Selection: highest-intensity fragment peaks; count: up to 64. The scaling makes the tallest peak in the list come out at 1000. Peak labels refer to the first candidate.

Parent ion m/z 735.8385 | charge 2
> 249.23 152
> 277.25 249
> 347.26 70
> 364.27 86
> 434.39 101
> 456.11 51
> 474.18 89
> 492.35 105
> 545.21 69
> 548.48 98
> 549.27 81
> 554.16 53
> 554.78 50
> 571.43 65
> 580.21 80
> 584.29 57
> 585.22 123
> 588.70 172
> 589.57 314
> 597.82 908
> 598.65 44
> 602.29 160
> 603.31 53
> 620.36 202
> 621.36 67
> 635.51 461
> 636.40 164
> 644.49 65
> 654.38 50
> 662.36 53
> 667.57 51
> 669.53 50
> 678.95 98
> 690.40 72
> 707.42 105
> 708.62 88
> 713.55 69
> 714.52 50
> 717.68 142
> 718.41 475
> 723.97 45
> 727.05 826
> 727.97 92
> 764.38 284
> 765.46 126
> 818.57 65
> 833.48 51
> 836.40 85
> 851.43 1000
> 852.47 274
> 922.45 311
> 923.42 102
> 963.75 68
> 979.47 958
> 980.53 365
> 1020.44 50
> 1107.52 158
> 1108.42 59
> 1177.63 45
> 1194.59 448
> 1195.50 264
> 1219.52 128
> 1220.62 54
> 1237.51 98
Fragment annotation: 249.23 (a2), 277.25 (b2), 347.26 (y3), 364.27 (b3), 434.39 (y4), 474.18 (b4-H2O), 492.35 (b4), 548.48 (y5), 549.27 (b5), 597.82 (y12²⁺), 602.29 (b6-H2O), 620.36 (b6), 621.36 (b6 iso1), 635.51 (y6), 636.40 (y6 iso1), 662.36 (y13²⁺), 690.40 (b7-NH3), 707.42 (b7), 727.05 (p-H2O²⁺), 764.38 (y7), 765.46 (y7 iso1), 833.48 (y8-H2O), 836.40 (b8), 851.43 (y8), 852.47 (y8 iso1), 922.45 (y9), 923.42 (b9), 979.47 (y10), 980.53 (y10 iso1), 1020.44 (b10-NH3), 1107.52 (y11), 1108.42 (y11 iso1), 1177.63 (y12-NH3), 1194.59 (y12), 1195.50 (y12 iso1), 1219.52 (b12-H2O), 1237.51 (b12)
Leading candidate: FESQGASESNSLSK
Reliability: 0.99
Calculated monoisotopic mass: 1469.6634 Da
Precursor error: -0.7 ppm
Share of listed intensity explained: 77%
Bond coverage: 12 of 13
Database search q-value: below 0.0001
Residues the ladder does not order: S13-K14

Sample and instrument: Organisms in this study: Bathymodiolus thermophilus and Bathymodiolus azoricus. Recorded for this sample: material: gill tissue. The digesting enzyme was trypsin. Expect fragment mass errors of up to 0.5 m/z.